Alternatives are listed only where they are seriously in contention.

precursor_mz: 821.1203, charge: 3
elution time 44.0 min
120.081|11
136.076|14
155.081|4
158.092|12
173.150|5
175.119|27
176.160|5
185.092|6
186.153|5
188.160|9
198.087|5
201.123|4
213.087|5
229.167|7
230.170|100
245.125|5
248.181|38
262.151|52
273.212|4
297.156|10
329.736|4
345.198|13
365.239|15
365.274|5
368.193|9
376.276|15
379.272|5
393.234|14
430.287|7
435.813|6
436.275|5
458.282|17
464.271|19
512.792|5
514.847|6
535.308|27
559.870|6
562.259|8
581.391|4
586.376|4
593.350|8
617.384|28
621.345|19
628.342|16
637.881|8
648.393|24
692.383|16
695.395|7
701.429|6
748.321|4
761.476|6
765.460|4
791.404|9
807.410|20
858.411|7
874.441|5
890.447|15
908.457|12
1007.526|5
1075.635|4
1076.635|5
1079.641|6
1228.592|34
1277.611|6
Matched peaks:
whole tag 230.170
y2+ 262.151
y12+ 1228.592
b7++ 617.384
y1+ 175.119
b3+ 535.308
b4+ 648.393
b2+ 464.271
a1+ 365.239
b1+ 393.234
imm Y 136.076
y1-NH3+ 158.092
internal PAQ 297.156
internal PAQA 368.193
y5+ 562.259
b5+ 761.476
b6++ 559.870
b9++ 701.429
a2+ 436.275
y2-NH3+ 245.125
internal LK(tmt)D 586.376
b10++ 765.460
y7+ 748.321
Rank 1: (tmt)-YAALLK(tmt)DPAQALGEQGDSR, 99%
PTMs: a TMT 6/10/11-plex tag on the N-terminus and a TMT 6/10/11-plex tag on K6; Calculated monoisotopic mass: 2460.3378 Da; Mass error: +0.5 ppm; Intensity explained: 54%; Cleavages seen: 13 of 18
Probably mixed in: (tmt)-DLYANTVLSGGTTM(ox)YPGIADR, 3+, precursor 820.75. Ions: b2+ 458.282, b3+ 621.345, y6+ 628.342, b4+ 692.383, y7+ 791.404

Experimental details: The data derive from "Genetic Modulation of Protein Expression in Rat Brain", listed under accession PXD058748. organism=Rattus norvegicus. Recorded for this sample: material: whole brain. Digestion of the proteins employed trypsin. Mass spectrometer Orbitrap Fusion, fragmentation HCD.